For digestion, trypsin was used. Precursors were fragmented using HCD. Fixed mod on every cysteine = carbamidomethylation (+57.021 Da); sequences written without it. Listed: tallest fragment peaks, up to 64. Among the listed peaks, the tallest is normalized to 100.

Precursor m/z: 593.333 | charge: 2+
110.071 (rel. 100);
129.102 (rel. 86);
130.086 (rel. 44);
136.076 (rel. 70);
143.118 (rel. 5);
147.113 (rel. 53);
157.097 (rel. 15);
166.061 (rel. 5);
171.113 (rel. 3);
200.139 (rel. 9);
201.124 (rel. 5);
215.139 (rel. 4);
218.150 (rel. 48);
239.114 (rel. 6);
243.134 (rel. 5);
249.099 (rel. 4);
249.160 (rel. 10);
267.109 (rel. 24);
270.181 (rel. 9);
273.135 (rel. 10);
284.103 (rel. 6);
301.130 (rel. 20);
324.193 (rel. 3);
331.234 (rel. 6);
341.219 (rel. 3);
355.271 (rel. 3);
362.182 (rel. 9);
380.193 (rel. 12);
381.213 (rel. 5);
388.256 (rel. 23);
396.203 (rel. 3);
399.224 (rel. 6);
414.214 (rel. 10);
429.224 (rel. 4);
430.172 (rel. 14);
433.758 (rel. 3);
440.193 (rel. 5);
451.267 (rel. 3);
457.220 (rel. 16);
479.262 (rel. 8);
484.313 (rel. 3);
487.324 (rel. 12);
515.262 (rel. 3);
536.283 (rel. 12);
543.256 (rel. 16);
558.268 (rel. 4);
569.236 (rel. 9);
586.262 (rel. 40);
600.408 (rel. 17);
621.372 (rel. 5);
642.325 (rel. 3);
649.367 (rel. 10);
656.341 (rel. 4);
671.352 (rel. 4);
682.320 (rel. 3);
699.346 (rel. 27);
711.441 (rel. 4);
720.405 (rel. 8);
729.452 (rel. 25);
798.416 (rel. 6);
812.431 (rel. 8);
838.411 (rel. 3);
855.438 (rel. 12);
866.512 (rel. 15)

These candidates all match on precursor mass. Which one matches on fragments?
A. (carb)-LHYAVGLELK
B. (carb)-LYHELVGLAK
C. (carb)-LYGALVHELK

B; (carb)-LYHELVGLAK. Matches among the b and y ions: 5 for A, 15 for B and 5 for C.

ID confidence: 0.99
Peak labels: 110.071 -> Imm-H, 129.102 -> a1, 136.076 -> Imm-Y, 147.113 -> y1, 218.150 -> y2, 130.086 -> y1-NH3, 586.262 -> b4, 699.346 -> b5, 729.452 -> y7, 267.109 -> internal HE, 388.256 -> y4, 301.130 -> internal YH, 600.408 -> y6, 543.256 -> internal YHEL, 457.220 -> b3, 157.097 -> b1, 866.512 -> y8, 430.172 -> internal YHE, 487.324 -> y5, 855.438 -> b7, 380.193 -> internal HEL, 273.135 -> internal YH-CO, 200.139 -> y2-H2O, 270.181 -> internal LVG, 362.182 -> internal HEL-H2O, 479.262 -> internal HELV, 331.234 -> y3, 239.114 -> internal HE-CO, 399.224 -> internal ELVG, 798.416 -> b6, 143.118 -> internal GL-CO, 201.124 -> y2-NH3, 243.134 -> internal EL, 249.099 -> internal HE-H2O, 711.441 -> y7-H2O, 671.352 -> a5, 429.224 -> a3, 215.139 -> internal EL-CO, 558.268 -> a4, 341.219 -> internal VGLA, 171.113 -> internal GL, 433.758 -> y8(2+)